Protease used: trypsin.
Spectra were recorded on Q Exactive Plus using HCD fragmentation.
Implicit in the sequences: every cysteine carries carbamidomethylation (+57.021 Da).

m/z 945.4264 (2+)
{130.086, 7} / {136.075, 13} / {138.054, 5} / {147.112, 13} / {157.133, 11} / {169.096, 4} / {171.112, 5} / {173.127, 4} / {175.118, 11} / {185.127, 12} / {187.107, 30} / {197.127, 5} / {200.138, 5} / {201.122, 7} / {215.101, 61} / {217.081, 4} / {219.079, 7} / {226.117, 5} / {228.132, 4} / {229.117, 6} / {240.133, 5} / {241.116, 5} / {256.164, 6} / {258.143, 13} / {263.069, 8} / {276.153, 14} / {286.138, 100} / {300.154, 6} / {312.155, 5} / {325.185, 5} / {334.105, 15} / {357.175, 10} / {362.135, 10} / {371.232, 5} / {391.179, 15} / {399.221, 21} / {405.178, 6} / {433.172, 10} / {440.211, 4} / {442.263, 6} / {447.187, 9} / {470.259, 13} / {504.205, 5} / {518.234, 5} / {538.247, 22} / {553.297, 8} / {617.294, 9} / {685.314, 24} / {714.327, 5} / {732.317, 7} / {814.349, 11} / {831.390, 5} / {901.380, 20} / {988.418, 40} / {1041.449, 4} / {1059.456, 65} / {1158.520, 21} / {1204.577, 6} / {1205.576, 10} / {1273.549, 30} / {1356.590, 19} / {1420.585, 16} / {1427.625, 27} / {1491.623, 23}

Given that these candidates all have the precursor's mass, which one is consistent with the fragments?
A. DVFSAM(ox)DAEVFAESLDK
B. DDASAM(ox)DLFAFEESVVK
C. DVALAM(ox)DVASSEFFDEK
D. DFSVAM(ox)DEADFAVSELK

Result: C, DVALAM(ox)DVASSEFFDEK.

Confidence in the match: secure
Ion assignments: 130.086 is y1-NH3+; 147.112 is y1+; 157.133 is int AL-CO; 171.112 is int VA; 185.127 is int AL; 187.107 is a2+; 215.101 is b2+; 217.081 is int SE; 219.079 is int AM(ox); 256.164 is int ALA; 258.143 is a3+; 263.069 is int M(ox)D; 276.153 is y2+; 286.138 is b3+; 334.105 is int AM(ox)D; 362.135 is int M(ox)DV; 391.179 is y3+; 399.221 is b4+; 433.172 is int AM(ox)DV; 442.263 is a5+; 447.187 is int LAM(ox)D; 470.259 is b5+; 538.247 is y4+; 553.297 is b6-CH4SO+; 617.294 is b6+; 685.314 is y5+; 732.317 is b7+; 814.349 is y6+; 831.390 is b8+; 901.380 is y7+; 988.418 is y8+; 1041.449 is y9-H2O+; 1059.456 is y9+; 1158.520 is y10+; 1273.549 is y11+; 1356.590 is y12-CH4SO+; 1420.585 is y12+; 1427.625 is y13-CH4SO+; 1491.623 is y13+